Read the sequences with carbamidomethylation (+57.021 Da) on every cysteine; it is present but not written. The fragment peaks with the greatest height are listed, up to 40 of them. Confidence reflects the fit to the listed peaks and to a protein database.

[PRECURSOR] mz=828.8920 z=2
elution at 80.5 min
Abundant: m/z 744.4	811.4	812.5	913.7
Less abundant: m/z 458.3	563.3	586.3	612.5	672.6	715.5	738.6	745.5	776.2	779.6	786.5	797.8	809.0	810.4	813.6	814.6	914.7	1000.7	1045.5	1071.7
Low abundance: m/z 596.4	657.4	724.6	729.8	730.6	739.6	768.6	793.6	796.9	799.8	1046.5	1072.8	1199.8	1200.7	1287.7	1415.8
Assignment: IQKLESDVSAQM[Oxidation]EY
Confidence in the match: secure
Mods: oxidation on M12
Calculated mass: 1655.7713 Da
Matched intensity: 49%
Cleavages seen: 9 of 13
Protein match: Fibrinogen beta chain (FGB, P02675)
Protein's organism: Homo sapiens
Specificity: one end was not made by the enzyme
Residues the ladder does not order: I1-Q2, L4-E5, S6-D7, M12-E13
Ions assigned:
| m/z | ion |
|---|---|
| 458.3 | y3 +M[Oxidation]EY |
| 586.3 | y4 +Q |
| 657.4 | y5 +A |
| 744.4 | y6 +S |
| 1045.5 | y9 +SDV |
| 1287.7 | y11 +LE |
| 1415.8 | y12 +K |
| 612.5 | b5 |
| 814.6 | b7 +SD |
| 913.7 | b8 +V |
| 1000.7 | b9 +S |
| 1071.7 | b10 +A |
| 1199.8 | b11 +Q |
| 738.6 | b13^2 +M[Oxidation]E |
| 786.5 | a7 |
| 745.5 | y6 isotope |
| 914.7 | b8 isotope |
| 1046.5 | y9 isotope |
| 1072.8 | b10 isotope |
| 1200.7 | b11 isotope |

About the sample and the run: Source organism: Homo sapiens. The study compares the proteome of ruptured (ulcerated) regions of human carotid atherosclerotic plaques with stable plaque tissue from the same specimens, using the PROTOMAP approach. The proteins were cleaved with trypsin. Fragmentation method: CID. Fragments were measured at unit resolution, so match them within 0.5 m/z.